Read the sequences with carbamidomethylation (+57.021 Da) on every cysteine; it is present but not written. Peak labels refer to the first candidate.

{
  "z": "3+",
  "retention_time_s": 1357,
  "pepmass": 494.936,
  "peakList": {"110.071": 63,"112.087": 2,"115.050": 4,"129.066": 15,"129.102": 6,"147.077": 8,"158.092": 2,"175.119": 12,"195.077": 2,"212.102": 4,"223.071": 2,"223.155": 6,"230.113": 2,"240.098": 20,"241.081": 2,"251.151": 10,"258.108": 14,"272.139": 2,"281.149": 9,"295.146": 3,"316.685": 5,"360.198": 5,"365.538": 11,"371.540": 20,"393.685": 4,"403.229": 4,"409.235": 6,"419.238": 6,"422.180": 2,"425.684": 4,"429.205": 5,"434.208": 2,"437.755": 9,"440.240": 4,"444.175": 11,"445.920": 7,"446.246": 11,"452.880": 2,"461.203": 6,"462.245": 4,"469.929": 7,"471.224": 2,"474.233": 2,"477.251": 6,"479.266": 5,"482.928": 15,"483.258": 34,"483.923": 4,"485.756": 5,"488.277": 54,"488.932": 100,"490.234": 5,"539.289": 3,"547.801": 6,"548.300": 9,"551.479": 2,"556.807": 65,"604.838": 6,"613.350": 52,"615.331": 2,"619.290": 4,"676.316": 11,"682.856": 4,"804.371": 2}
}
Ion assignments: 110.07 imm H; 112.09 imm R-NH3; 158.09 y1-NH3; 175.12 y1; 223.16 internal LH-CO; 230.11 a2; 240.10 b2-H2O; 241.08 b2-NH3; 251.15 internal LH; 258.11 b2; 316.69 y5(2+); 371.54 y8(3+); 409.24 y9(3+); 419.24 y3; 437.76 y6(2+); 488.28 y7(2+); 488.93 parent-H2O(3+); 547.80 y8-H2O(2+); 556.81 y8(2+); 604.84 y9-NH3(2+); 613.35 y9(2+); 615.33 y5-NH3
Proposed peptide: EQLHTK[GG]GRPFR
Confidence: 99%
Chemical formula: C64H103N23O18; Monoisotopic mass: 1481.7851 Da; Matched intensity: 64%; Cleavages seen: 7 of 10; Organism: Mus musculus; Stretches of unproven order: E1-Q2, G7-R8, P9-F10

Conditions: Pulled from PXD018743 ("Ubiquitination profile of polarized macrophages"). Species: Mus musculus. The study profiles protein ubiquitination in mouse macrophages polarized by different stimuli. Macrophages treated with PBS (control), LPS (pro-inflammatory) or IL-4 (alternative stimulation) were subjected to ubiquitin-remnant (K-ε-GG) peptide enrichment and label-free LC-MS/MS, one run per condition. Sample details: material: macrophages; treatment: lipopolysaccharide; extract: K-ε-GG ubiquitin remnant peptide enrichment. Enzyme: trypsin. The fragmentation method was HCD, and the measurements were made on Q Exactive.